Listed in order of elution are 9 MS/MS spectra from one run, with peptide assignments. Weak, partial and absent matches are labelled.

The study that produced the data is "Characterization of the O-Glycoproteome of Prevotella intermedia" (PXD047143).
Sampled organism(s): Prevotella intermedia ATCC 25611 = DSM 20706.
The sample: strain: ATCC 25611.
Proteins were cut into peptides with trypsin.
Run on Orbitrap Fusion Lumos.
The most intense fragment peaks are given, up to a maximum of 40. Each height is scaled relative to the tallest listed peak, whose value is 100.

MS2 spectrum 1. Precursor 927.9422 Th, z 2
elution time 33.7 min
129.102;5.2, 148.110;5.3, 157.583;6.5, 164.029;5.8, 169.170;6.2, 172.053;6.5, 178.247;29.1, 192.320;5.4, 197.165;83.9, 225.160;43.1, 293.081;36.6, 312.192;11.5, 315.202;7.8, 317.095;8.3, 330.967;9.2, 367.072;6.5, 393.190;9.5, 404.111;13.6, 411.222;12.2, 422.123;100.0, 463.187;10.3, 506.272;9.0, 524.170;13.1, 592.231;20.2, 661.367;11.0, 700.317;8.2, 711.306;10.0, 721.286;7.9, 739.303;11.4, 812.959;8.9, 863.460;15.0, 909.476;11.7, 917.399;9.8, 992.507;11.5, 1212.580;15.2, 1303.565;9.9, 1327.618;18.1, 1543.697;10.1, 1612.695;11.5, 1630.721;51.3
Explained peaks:
mz,ion
411.222,y3
661.367,y5
863.460,y7
992.507,y8
1212.580,y10
1327.618,y11
1543.697,y13
1630.721,y14
225.160,b2
312.192,b3
700.317,b7
129.102,y1-H2O
1612.695,y14-H2O
197.165,a2
Suggested sequence: [+26.0157]-VVSSEDGYETTHITYK
Chance of being right: 0.70
Alternative assignments: something unlisted (confidence 0.30)

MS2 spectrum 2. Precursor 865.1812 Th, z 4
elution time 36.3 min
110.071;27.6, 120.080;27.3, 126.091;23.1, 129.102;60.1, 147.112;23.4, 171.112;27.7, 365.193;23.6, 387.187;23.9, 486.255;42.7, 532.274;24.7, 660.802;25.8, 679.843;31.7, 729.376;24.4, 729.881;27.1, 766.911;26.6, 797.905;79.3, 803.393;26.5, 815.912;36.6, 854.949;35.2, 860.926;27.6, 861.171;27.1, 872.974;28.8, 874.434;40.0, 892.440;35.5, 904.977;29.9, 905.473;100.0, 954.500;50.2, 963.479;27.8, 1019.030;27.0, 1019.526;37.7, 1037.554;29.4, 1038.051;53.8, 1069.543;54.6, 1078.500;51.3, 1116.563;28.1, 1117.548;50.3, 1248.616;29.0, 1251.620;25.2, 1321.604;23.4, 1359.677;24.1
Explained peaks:
mz,ion
147.112,y1
1117.548,y10
679.843,y12^2
729.376,y13^2
797.905,y14^2
532.274,y14^3
904.977,y16^2
954.500,y17^2
1019.030,y18^2
1069.543,y19^2
171.112,b1
387.187,b3
486.255,b4
892.440,b8
963.479,b9
1078.500,b10
660.802,b12^2
129.102,y1-H2O
872.974,y16-CH4SO^2
1037.554,y19-CH4SO^2
803.393,b7-H2O
874.434,b8-H2O
860.926,prec-NH3^4
110.071,imm(H)
120.080,imm(F)
729.881,y13^2 iso1
861.171,prec-NH3^4 iso1
1019.526,y18^2 iso1
1038.051,y19-CH4SO^2 iso1
Suggested sequence: [+42.0106]-KSEVFSTAADNQTEVTIHVLQGERPM[+15.9949]AAQNK
Chance of being right: 0.75
Alternative assignments: something unlisted (confidence 0.25)

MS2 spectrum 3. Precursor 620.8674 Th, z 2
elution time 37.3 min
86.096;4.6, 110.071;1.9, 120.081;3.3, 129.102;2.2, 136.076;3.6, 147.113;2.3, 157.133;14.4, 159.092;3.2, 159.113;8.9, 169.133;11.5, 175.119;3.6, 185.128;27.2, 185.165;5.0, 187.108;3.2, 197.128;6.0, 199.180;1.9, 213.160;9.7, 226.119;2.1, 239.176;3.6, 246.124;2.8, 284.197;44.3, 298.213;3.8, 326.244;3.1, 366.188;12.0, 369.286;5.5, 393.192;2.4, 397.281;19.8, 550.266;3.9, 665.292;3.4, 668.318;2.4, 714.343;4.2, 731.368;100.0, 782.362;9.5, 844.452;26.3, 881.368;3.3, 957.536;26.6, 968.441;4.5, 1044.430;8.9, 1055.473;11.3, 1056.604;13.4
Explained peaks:
mz,ion
175.119,y1
731.368,y6
366.188,y6^2
844.452,y7
957.536,y8
1056.604,y9
185.128,b2
284.197,b3
397.281,b4
714.343,y6-NH3
157.133,a2
369.286,a4
185.165,internal IV-CO
213.160,internal IV
226.119,internal PQ
326.244,internal IVI
86.096,imm(L/I)
Suggested sequence: AIVIIPQSE[+14.0157]TR
Chance of being right: 0.85
Alternative assignments: something unlisted (confidence 0.15)
Mass error: +1.3 ppm
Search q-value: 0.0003

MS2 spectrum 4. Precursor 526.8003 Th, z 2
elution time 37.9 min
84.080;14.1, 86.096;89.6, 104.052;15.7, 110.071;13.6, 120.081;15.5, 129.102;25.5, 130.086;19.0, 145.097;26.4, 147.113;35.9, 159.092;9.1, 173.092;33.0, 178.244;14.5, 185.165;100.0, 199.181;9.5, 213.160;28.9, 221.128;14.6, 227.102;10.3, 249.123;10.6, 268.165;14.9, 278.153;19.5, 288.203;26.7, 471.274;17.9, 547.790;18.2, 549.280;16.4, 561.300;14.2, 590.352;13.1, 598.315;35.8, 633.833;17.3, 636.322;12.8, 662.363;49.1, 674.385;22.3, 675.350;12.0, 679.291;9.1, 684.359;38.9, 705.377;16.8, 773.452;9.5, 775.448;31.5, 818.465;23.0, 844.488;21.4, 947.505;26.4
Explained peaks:
mz,ion
147.113,y1
278.153,y2
549.280,b5
662.363,b6
775.448,b7
129.102,y1-H2O
130.086,y1-NH3
84.080,imm(K-NH3)
86.096,imm(L/I)
104.052,imm(M)
110.071,imm(H)
Suggested sequence: [+26.0157]-HGITNLLMK
Chance of being right: 0.80
Alternative assignments: something unlisted (confidence 0.20)

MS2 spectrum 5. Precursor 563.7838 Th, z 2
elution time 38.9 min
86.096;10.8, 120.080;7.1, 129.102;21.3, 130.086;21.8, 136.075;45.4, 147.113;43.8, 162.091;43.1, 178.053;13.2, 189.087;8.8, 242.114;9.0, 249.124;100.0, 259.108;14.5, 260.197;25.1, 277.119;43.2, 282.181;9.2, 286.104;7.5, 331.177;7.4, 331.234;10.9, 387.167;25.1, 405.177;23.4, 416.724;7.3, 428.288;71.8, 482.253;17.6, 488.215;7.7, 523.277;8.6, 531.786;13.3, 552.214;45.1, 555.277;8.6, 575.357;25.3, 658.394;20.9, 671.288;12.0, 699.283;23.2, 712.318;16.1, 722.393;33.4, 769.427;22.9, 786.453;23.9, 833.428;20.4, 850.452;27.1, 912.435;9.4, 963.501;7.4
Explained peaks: no assignments
Suggested sequence: no confident match

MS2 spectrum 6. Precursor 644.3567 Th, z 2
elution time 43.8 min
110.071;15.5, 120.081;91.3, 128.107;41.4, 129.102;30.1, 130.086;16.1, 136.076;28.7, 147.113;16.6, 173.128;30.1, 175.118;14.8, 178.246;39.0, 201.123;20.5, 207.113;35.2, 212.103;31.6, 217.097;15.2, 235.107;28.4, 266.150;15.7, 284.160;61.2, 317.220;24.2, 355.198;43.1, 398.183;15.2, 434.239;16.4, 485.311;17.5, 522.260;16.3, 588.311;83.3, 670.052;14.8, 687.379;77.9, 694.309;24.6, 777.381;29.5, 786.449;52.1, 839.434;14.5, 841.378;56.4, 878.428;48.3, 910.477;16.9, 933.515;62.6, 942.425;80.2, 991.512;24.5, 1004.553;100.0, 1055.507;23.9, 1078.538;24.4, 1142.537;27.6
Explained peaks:
mz,ion
175.118,y1
588.311,y5
687.379,y6
786.449,y7
933.515,y8
1004.553,y9
284.160,b2
355.198,b3
266.150,b2-H2O
128.107,a1
120.081,imm(F)
Suggested sequence: [+42.0106]-LQAFVVPSQTR
Chance of being right: 0.85
Alternative assignments: something unlisted (confidence 0.15)
Mass error: +0.4 ppm
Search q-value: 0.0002

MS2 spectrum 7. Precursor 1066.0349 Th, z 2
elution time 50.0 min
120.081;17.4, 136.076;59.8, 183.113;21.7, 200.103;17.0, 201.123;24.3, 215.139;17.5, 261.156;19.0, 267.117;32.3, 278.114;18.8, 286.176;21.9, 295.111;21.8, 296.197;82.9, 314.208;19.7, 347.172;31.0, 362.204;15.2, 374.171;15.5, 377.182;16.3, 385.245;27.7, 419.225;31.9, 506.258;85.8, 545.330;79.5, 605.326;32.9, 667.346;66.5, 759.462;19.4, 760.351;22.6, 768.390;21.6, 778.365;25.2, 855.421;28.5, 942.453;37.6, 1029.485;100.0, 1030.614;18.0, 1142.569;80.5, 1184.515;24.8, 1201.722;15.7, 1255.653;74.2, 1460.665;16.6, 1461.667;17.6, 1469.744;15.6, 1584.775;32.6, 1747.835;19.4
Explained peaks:
mz,ion
545.330,y5
759.462,y7
1030.614,y10
200.103,b2
347.172,b3
120.081,imm(F)
136.076,imm(Y)
Suggested sequence: QAFYMC[+57.0215]EGLTAVTLPSTLK at M+1
Chance of being right: 0.70
Alternative assignments: something unlisted (confidence 0.30)

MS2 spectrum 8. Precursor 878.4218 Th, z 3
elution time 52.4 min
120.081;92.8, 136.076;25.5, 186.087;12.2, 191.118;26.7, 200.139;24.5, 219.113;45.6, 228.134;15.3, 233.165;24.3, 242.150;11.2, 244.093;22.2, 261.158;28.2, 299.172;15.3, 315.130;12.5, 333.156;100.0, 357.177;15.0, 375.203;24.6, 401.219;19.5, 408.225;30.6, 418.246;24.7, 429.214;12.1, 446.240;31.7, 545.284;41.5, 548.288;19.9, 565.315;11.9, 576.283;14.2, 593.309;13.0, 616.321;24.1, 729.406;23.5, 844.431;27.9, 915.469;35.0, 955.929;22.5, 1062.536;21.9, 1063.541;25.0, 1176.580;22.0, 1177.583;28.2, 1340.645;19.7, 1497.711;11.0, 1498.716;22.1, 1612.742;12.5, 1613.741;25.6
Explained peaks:
mz,ion
261.158,y2
408.225,y3
545.284,y4
616.321,y5
729.406,y6
844.431,y7
915.469,y8
1062.536,y9
1176.580,y10
1497.711,y13
1612.742,y14
219.113,b2
333.156,b3
446.240,b4
593.309,b5
429.214,b4-NH3
576.283,b5-NH3
191.118,a2
418.246,a4
565.315,a5
186.087,internal AN
200.139,internal NL-CO
228.134,internal NL
242.150,internal IQ
244.093,internal QD
299.172,internal ANL
315.130,internal QDA
357.177,internal IQD
375.203,internal NLF
120.081,imm(F)
136.076,imm(Y)
1063.541,y9 iso1
1177.583,y10 iso1
1498.716,y13 iso1
1613.741,y14 iso1
Suggested sequence: FANLFIQDAN[+0.9840]GTYNFADLAHFNK at M+1
Chance of being right: 0.85
Alternative assignments: something unlisted (confidence 0.15)

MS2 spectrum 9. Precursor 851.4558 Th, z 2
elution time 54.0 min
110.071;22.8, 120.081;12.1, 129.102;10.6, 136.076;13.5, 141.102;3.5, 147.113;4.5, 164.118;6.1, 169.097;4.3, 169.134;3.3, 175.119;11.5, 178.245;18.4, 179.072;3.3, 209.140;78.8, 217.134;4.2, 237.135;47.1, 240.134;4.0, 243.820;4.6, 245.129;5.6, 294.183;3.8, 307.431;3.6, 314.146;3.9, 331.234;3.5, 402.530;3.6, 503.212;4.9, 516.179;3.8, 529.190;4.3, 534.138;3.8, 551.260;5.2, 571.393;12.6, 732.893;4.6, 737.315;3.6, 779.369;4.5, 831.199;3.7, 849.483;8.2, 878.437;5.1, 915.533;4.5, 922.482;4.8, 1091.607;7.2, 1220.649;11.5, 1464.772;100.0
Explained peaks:
mz,ion
175.119,y1
571.393,y5
849.483,y7
1091.607,y9
1220.649,y10
1464.772,y12
732.893,y12^2
237.135,b2
209.140,a2
217.134,internal PF-CO
245.129,internal PF
503.212,internal PFEE
110.071,imm(H)
120.081,imm(F)
136.076,imm(Y)
Suggested sequence: HVPFEEIYDILAVR at M+1
Chance of being right: 0.90
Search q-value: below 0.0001